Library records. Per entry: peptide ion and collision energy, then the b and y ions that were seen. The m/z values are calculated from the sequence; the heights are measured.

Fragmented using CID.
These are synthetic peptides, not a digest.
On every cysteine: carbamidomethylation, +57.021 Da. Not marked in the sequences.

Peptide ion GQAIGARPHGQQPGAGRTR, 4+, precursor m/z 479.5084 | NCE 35
m/z 175.1190 intensiteit 1 = y1
m/z 186.0873 intensiteit 10 = b2
m/z 187.4470 intensiteit 1 = y5^3+
m/z 216.6375 intensiteit 1 = y3^2+
m/z 245.1482 intensiteit 1 = y4^2+
m/z 257.1244 intensiteit 9 = b3
m/z 276.1666 intensiteit 1 = y2
m/z 280.6668 intensiteit 1 = y5^2+
m/z 309.1775 intensiteit 1 = y6^2+
m/z 315.8386 intensiteit 1 = b10^3+
m/z 324.1774 intensiteit 1 = y9^3+
m/z 327.6877 intensiteit 1 = b7^2+
m/z 343.1846 intensiteit 1 = y10^3+
m/z 357.7039 intensiteit 1 = y7^2+
m/z 370.2085 intensiteit 2 = b4
m/z 376.2141 intensiteit 1 = b8^2+
m/z 388.8709 intensiteit 1 = y11^3+
m/z 401.2110 intensiteit 1 = b12^3+
m/z 421.2218 intensiteit 1 = y12^3+
m/z 421.7332 intensiteit 1 = y8^2+
m/z 427.2299 intensiteit 1 = b5
m/z 433.5619 intensiteit 5 = b13^3+
m/z 444.7436 intensiteit 1 = b9^2+
m/z 473.2543 intensiteit 2 = b10^2+
m/z 473.2555 intensiteit 2 = y13^3+
m/z 489.2892 intensiteit 1 = y4
m/z 496.9345 intensiteit 7 = y14^3+
m/z 498.2671 intensiteit 1 = b6
m/z 514.2732 intensiteit 1 = y10^2+
m/z 515.9417 intensiteit 100 = y15^3+
m/z 537.2836 intensiteit 1 = b11^2+
m/z 553.6364 intensiteit 66 = y16^3+
m/z 560.3263 intensiteit 1 = y5
m/z 580.9716 intensiteit 1 = b18^3+
m/z 582.8027 intensiteit 1 = y11^2+
m/z 601.3129 intensiteit 1 = b12^2+
m/z 617.3478 intensiteit 1 = y6
m/z 631.3290 intensiteit 2 = y12^2+
m/z 654.3682 intensiteit 1 = b7
m/z 678.3500 intensiteit 1 = b14^2+
m/z 714.4006 intensiteit 1 = y7
m/z 744.8982 intensiteit 1 = y14^2+
m/z 773.4089 intensiteit 1 = y15^2+
m/z 820.4298 intensiteit 1 = b17^2+
m/z 829.9509 intensiteit 1 = y16^2+
m/z 842.4591 intensiteit 1 = y8
m/z 888.4799 intensiteit 1 = b9
m/z 945.5013 intensiteit 1 = b10
m/z 1027.5392 intensiteit 1 = y10

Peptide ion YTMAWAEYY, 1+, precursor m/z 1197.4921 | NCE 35
m/z 345.1445 intensiteit 1 = y2
m/z 396.1588 intensiteit 1 = b3
m/z 467.1959 intensiteit 2 = b4
m/z 474.1871 intensiteit 1 = y3
m/z 545.2242 intensiteit 1 = y4
m/z 653.2752 intensiteit 13 = b5
m/z 724.3123 intensiteit 19 = b6
m/z 731.3035 intensiteit 10 = y5
m/z 802.3406 intensiteit 4 = y6
m/z 853.3549 intensiteit 47 = b7
m/z 933.3811 intensiteit 3 = y7
m/z 1016.4182 intensiteit 100 = b8
m/z 1034.4288 intensiteit 1 = y8

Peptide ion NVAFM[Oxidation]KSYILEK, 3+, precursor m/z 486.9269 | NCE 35
m/z 147.1128 intensiteit 1 = y1
m/z 195.1234 intensiteit 1 = y3^2+
m/z 214.1186 intensiteit 6 = b2
m/z 251.6654 intensiteit 1 = y4^2+
m/z 276.1554 intensiteit 1 = y2
m/z 285.1557 intensiteit 1 = b3
m/z 333.1971 intensiteit 1 = y5^2+
m/z 354.1809 intensiteit 1 = b6^2+
m/z 376.7131 intensiteit 1 = y6^2+
m/z 389.2395 intensiteit 1 = y3
m/z 397.6969 intensiteit 1 = b7^2+
m/z 432.2242 intensiteit 1 = b4
m/z 479.2286 intensiteit 1 = b8^2+
m/z 502.3235 intensiteit 1 = y4
m/z 514.2783 intensiteit 1 = y8^2+
m/z 535.7706 intensiteit 1 = b9^2+
m/z 579.2595 intensiteit 1 = b5
m/z 587.8124 intensiteit 5 = y9^2+
m/z 623.3311 intensiteit 100 = y10^2+
m/z 656.8339 intensiteit 1 = b11^2+
m/z 665.3868 intensiteit 1 = y5
m/z 672.8652 intensiteit 3 = y11^2+
m/z 707.3545 intensiteit 1 = b6
m/z 752.4189 intensiteit 1 = y6
m/z 794.3865 intensiteit 1 = b7
m/z 880.5139 intensiteit 1 = y7
m/z 957.4499 intensiteit 1 = b8
m/z 1070.5339 intensiteit 1 = b9
m/z 1183.6180 intensiteit 1 = b10

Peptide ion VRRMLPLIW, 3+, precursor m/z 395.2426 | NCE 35
m/z 205.0972 intensiteit 21 = y1
m/z 272.1628 intensiteit 1 = b4^2+
m/z 318.1812 intensiteit 1 = y2
m/z 328.7049 intensiteit 1 = b5^2+
m/z 377.2313 intensiteit 3 = b6^2+
m/z 412.2779 intensiteit 1 = b3
m/z 431.2653 intensiteit 1 = y3
m/z 433.7733 intensiteit 4 = b7^2+
m/z 490.3153 intensiteit 100 = b8^2+
m/z 528.3181 intensiteit 1 = y4
m/z 542.8260 intensiteit 1 = y8^2+
m/z 543.3184 intensiteit 1 = b4
m/z 641.4021 intensiteit 1 = y5

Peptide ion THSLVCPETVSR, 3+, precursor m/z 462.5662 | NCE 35
m/z 175.1190 intensiteit 5 = y1
m/z 181.1133 intensiteit 1 = y3^2+
m/z 220.1186 intensiteit 1 = b4^2+
m/z 231.6372 intensiteit 3 = y4^2+
m/z 239.1139 intensiteit 2 = b2
m/z 262.1510 intensiteit 7 = y2
m/z 269.6528 intensiteit 3 = b5^2+
m/z 296.1585 intensiteit 1 = y5^2+
m/z 326.1459 intensiteit 3 = b3
m/z 344.6848 intensiteit 87 = y6^2+
m/z 349.6682 intensiteit 100 = b6^2+
m/z 361.2194 intensiteit 11 = y3
m/z 398.1945 intensiteit 7 = b7^2+
m/z 424.7002 intensiteit 23 = y7^2+
m/z 439.2299 intensiteit 7 = b4
m/z 474.2344 intensiteit 1 = y8^2+
m/z 513.2397 intensiteit 16 = b9^2+
m/z 538.2984 intensiteit 31 = b5
m/z 562.7739 intensiteit 3 = b10^2+
m/z 574.2924 intensiteit 3 = y10^2+
m/z 591.3097 intensiteit 14 = y5
m/z 606.2899 intensiteit 5 = b11^2+
m/z 642.8219 intensiteit 2 = y11^2+
m/z 688.3624 intensiteit 62 = y6
m/z 698.3290 intensiteit 54 = b6
m/z 795.3818 intensiteit 2 = b7
m/z 848.3931 intensiteit 1 = y7
m/z 924.4244 intensiteit 1 = b8
m/z 947.4615 intensiteit 1 = y8

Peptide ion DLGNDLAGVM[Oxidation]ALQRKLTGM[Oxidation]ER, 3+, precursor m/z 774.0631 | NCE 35
m/z 226.1021 intensiteit 1 = y3^2+
m/z 229.1183 intensiteit 2 = b2
m/z 286.1397 intensiteit 1 = b3
m/z 304.1616 intensiteit 1 = y2
m/z 305.1367 intensiteit 1 = y5^2+
m/z 361.6787 intensiteit 1 = y6^2+
m/z 400.1827 intensiteit 4 = b4
m/z 451.1969 intensiteit 1 = y3
m/z 503.7768 intensiteit 3 = y8^2+
m/z 508.2184 intensiteit 3 = y4
m/z 515.2096 intensiteit 7 = b5
m/z 567.8060 intensiteit 3 = y9^2+
m/z 609.2661 intensiteit 9 = y5
m/z 624.3481 intensiteit 4 = y10^2+
m/z 628.2937 intensiteit 7 = b6
m/z 659.8666 intensiteit 4 = y11^2+
m/z 699.3308 intensiteit 7 = b7
m/z 722.3502 intensiteit 9 = y6
m/z 733.3843 intensiteit 22 = y12^2+
m/z 735.8721 intensiteit 37 = b14^2+
m/z 756.3522 intensiteit 2 = b8
m/z 782.9185 intensiteit 10 = y13^2+
m/z 799.9196 intensiteit 3 = b15^2+
m/z 811.4293 intensiteit 78 = y14^2+
m/z 846.9478 intensiteit 100 = y15^2+
m/z 850.4451 intensiteit 2 = y7
m/z 855.4207 intensiteit 2 = b9
m/z 856.4616 intensiteit 9 = b16^2+
m/z 903.4899 intensiteit 50 = y16^2+
m/z 906.9855 intensiteit 3 = b17^2+
m/z 935.4962 intensiteit 1 = b18^2+
m/z 961.0034 intensiteit 36 = y17^2+
m/z 1002.4561 intensiteit 1 = b10
m/z 1006.5462 intensiteit 3 = y8
m/z 1018.0248 intensiteit 14 = y18^2+
m/z 1046.5355 intensiteit 70 = y19^2+
m/z 1073.4932 intensiteit 4 = b11
m/z 1073.5352 intensiteit 4 = b20^2+
m/z 1103.0775 intensiteit 1 = y20^2+
m/z 1134.6049 intensiteit 1 = y9
m/z 1186.5773 intensiteit 1 = b12
m/z 1314.6359 intensiteit 1 = b13
m/z 1318.7260 intensiteit 1 = y11
m/z 1470.7369 intensiteit 1 = b14
m/z 1598.8319 intensiteit 1 = b15

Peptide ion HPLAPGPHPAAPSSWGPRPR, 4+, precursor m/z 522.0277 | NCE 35
m/z 175.1190 intensiteit 3 = y1
m/z 175.7800 intensiteit 1 = y4^3+
m/z 194.7872 intensiteit 1 = y5^3+
m/z 210.1237 intensiteit 1 = b4^2+
m/z 235.1190 intensiteit 9 = b2
m/z 263.1664 intensiteit 1 = y4^2+
m/z 272.1717 intensiteit 3 = y2
m/z 285.8243 intensiteit 1 = y7^3+
m/z 287.1608 intensiteit 1 = b6^2+
m/z 291.6772 intensiteit 1 = y5^2+
m/z 302.1645 intensiteit 1 = b9^3+
m/z 314.8350 intensiteit 1 = y8^3+
m/z 335.6872 intensiteit 3 = b7^2+
m/z 347.1859 intensiteit 1 = y9^3+
m/z 348.2030 intensiteit 1 = b3
m/z 349.5225 intensiteit 3 = b11^3+
m/z 381.8734 intensiteit 5 = b12^3+
m/z 384.7168 intensiteit 1 = y6^2+
m/z 394.5440 intensiteit 1 = y11^3+
m/z 404.2166 intensiteit 10 = b8^2+
m/z 419.2401 intensiteit 3 = b4
m/z 471.7488 intensiteit 2 = y8^2+
m/z 472.5812 intensiteit 4 = y13^3+
m/z 488.2616 intensiteit 100 = b10^2+
m/z 501.9212 intensiteit 2 = b15^3+
m/z 504.9321 intensiteit 9 = y14^3+
m/z 520.2752 intensiteit 1 = y9^2+
m/z 525.3256 intensiteit 1 = y4
m/z 553.2793 intensiteit 1 = b17^3+
m/z 555.7938 intensiteit 21 = y10^2+
m/z 556.2902 intensiteit 78 = y16^3+
m/z 572.3065 intensiteit 2 = b12^2+
m/z 573.3143 intensiteit 5 = b6
m/z 579.9692 intensiteit 48 = y17^3+
m/z 582.3470 intensiteit 3 = y5
m/z 591.3123 intensiteit 17 = y11^2+
m/z 605.3130 intensiteit 2 = b18^3+
m/z 617.6639 intensiteit 14 = y18^3+
m/z 639.8387 intensiteit 73 = y12^2+
m/z 659.3386 intensiteit 2 = b14^2+
m/z 670.3671 intensiteit 6 = b7
m/z 708.3682 intensiteit 3 = y13^2+
m/z 752.3782 intensiteit 1 = b15^2+
m/z 756.8946 intensiteit 2 = y14^2+
m/z 768.4264 intensiteit 1 = y6
m/z 785.4053 intensiteit 2 = y15^2+
m/z 807.4260 intensiteit 4 = b8
m/z 829.4153 intensiteit 1 = b17^2+
m/z 833.9317 intensiteit 19 = y16^2+
m/z 855.4584 intensiteit 1 = y7
m/z 869.4503 intensiteit 6 = y17^2+
m/z 904.4788 intensiteit 1 = b9
m/z 907.4659 intensiteit 1 = b18^2+
m/z 925.9922 intensiteit 1 = y18^2+
m/z 942.4904 intensiteit 1 = y8
m/z 1039.5432 intensiteit 1 = y9
m/z 1046.5530 intensiteit 1 = b11
m/z 1110.5803 intensiteit 1 = y10
m/z 1181.6174 intensiteit 1 = y11

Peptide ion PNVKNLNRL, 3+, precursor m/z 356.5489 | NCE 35
m/z 132.1019 intensiteit 1 = y1
m/z 201.6266 intensiteit 1 = y3^2+
m/z 212.1030 intensiteit 20 = b2
m/z 220.1368 intensiteit 3 = b4^2+
m/z 258.1686 intensiteit 4 = y4^2+
m/z 277.1583 intensiteit 4 = b5^2+
m/z 288.2030 intensiteit 4 = y2
m/z 311.1714 intensiteit 17 = b3
m/z 315.1901 intensiteit 4 = y5^2+
m/z 333.7003 intensiteit 4 = b6^2+
m/z 379.2376 intensiteit 18 = y6^2+
m/z 390.7218 intensiteit 1 = b7^2+
m/z 402.2459 intensiteit 35 = y3
m/z 428.7718 intensiteit 63 = y7^2+
m/z 439.2664 intensiteit 10 = b4
m/z 468.7723 intensiteit 5 = b8^2+
m/z 485.7932 intensiteit 100 = y8^2+
m/z 515.3300 intensiteit 22 = y4
m/z 553.3093 intensiteit 2 = b5
m/z 629.3729 intensiteit 18 = y5
m/z 666.3933 intensiteit 1 = b6
m/z 757.4679 intensiteit 2 = y6
m/z 856.5363 intensiteit 1 = y7

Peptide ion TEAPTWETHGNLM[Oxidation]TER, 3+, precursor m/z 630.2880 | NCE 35
m/z 203.1082 intensiteit 5 = y3^2+
m/z 231.0975 intensiteit 15 = b2
m/z 276.6259 intensiteit 1 = y4^2+
m/z 302.1347 intensiteit 7 = b3
m/z 304.1616 intensiteit 1 = y2
m/z 333.1680 intensiteit 1 = y5^2+
m/z 390.1895 intensiteit 1 = y6^2+
m/z 399.1874 intensiteit 1 = b4
m/z 405.2092 intensiteit 1 = y3
m/z 487.2296 intensiteit 1 = y8^2+
m/z 500.2351 intensiteit 1 = b5
m/z 527.2354 intensiteit 1 = b9^2+
m/z 537.7535 intensiteit 3 = y9^2+
m/z 552.2446 intensiteit 2 = y4
m/z 555.7462 intensiteit 2 = b10^2+
m/z 602.2748 intensiteit 4 = y10^2+
m/z 612.7676 intensiteit 8 = b11^2+
m/z 665.3287 intensiteit 2 = y5
m/z 669.3097 intensiteit 1 = b12^2+
m/z 686.3144 intensiteit 1 = b6
m/z 695.3145 intensiteit 2 = y11^2+
m/z 742.8274 intensiteit 1 = b13^2+
m/z 779.3716 intensiteit 1 = y6
m/z 793.3512 intensiteit 2 = b14^2+
m/z 794.3646 intensiteit 100 = y13^2+
m/z 815.3570 intensiteit 1 = b7
m/z 836.3931 intensiteit 1 = y7
m/z 857.8725 intensiteit 1 = b15^2+
m/z 894.4045 intensiteit 4 = y15^2+
m/z 916.4047 intensiteit 1 = b8
m/z 973.4520 intensiteit 1 = y8
m/z 1074.4996 intensiteit 1 = y9
m/z 1484.6475 intensiteit 1 = b13

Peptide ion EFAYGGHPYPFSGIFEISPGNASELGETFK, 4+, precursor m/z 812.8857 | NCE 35
m/z 262.6394 intensiteit 1 = y4^2+
m/z 277.1183 intensiteit 6 = b2
m/z 291.1501 intensiteit 1 = y5^2+
m/z 294.1812 intensiteit 1 = y2
m/z 348.1554 intensiteit 2 = b3
m/z 381.6639 intensiteit 1 = b7^2+
m/z 395.2289 intensiteit 2 = y3
m/z 412.2134 intensiteit 1 = y7^2+
m/z 430.1903 intensiteit 1 = b8^2+
m/z 511.7220 intensiteit 1 = b9^2+
m/z 524.2715 intensiteit 2 = y4
m/z 548.2695 intensiteit 1 = y10^2+
m/z 560.2484 intensiteit 2 = b10^2+
m/z 568.2402 intensiteit 2 = b5
m/z 576.7802 intensiteit 3 = y11^2+
m/z 581.2930 intensiteit 8 = y5
m/z 625.2617 intensiteit 48 = b6
m/z 625.3066 intensiteit 48 = y12^2+
m/z 633.7825 intensiteit 2 = b11^2+
m/z 668.8226 intensiteit 36 = y13^2+
m/z 677.2986 intensiteit 6 = b12^2+
m/z 694.3770 intensiteit 12 = y6
m/z 705.8093 intensiteit 4 = b13^2+
m/z 725.3646 intensiteit 44 = y14^2+
m/z 762.3206 intensiteit 24 = b7
m/z 762.3513 intensiteit 24 = b14^2+
m/z 789.8859 intensiteit 51 = y15^2+
m/z 823.4196 intensiteit 5 = y7
m/z 835.8856 intensiteit 2 = b15^2+
m/z 859.3734 intensiteit 3 = b8
m/z 863.4202 intensiteit 100 = y16^2+
m/z 875.4271 intensiteit 4 = y24^3+
m/z 894.4343 intensiteit 6 = y25^3+
m/z 900.4069 intensiteit 16 = b16^2+
m/z 910.4517 intensiteit 10 = y8
m/z 919.9622 intensiteit 6 = y17^2+
m/z 948.4729 intensiteit 30 = y18^2+
m/z 956.9489 intensiteit 9 = b17^2+
m/z 967.7958 intensiteit 23 = y27^3+
m/z 981.4888 intensiteit 2 = y9
m/z 991.4749 intensiteit 62 = y28^3+
m/z 991.9889 intensiteit 62 = y19^2+
m/z 1000.4649 intensiteit 7 = b18^2+
m/z 1022.4366 intensiteit 2 = b9
m/z 1040.4977 intensiteit 2 = y29^3+
m/z 1065.5231 intensiteit 3 = y20^2+
m/z 1077.5020 intensiteit 1 = b20^2+
m/z 1095.5317 intensiteit 2 = y10
m/z 1114.0496 intensiteit 4 = y21^2+
m/z 1119.4894 intensiteit 1 = b10
m/z 1134.5234 intensiteit 3 = b21^2+
m/z 1152.5531 intensiteit 2 = y11
m/z 1170.0420 intensiteit 1 = b22^2+
m/z 1195.5812 intensiteit 1 = y22^2+
m/z 1213.5580 intensiteit 1 = b23^2+
m/z 1244.1075 intensiteit 1 = y23^2+
m/z 1249.6060 intensiteit 29 = y12
m/z 1278.0793 intensiteit 1 = b24^2+
m/z 1336.6379 intensiteit 11 = y13
m/z 1353.5898 intensiteit 1 = b12
m/z 1369.6584 intensiteit 1 = y26^2+
m/z 1410.6113 intensiteit 1 = b13
m/z 1449.7220 intensiteit 2 = y14
m/z 1478.1772 intensiteit 1 = b28^2+
m/z 1486.7087 intensiteit 1 = y28^2+
m/z 1523.6954 intensiteit 1 = b14
m/z 1895.9385 intensiteit 1 = y18